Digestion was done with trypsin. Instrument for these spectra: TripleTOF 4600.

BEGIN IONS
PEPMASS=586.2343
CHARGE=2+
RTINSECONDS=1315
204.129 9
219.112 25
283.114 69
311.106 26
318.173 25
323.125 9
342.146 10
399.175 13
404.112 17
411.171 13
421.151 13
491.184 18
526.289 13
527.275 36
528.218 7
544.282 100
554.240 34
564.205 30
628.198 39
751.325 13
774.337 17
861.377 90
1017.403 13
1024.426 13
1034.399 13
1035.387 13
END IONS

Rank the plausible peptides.
#1 M(ox)YSDDPENGK	very high

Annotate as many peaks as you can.
mz,ion
544.28,y5+
861.38,y8+
283.11,a2+
628.20,b5+
554.24,p-CH4SO++
311.11,b2+
318.17,y3+
774.34,y7+
1024.43,y9+

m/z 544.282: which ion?
Assignment for m/z 544.282: y5+, i.e. the last 5 residues (PENGK), charge 1+.

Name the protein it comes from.
Glutathione S-transferase 3, mitochondrial (mgst3.L, Q5PQ49), residues 43 to 52.

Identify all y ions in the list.
y3, y5, y7, y8 and y9.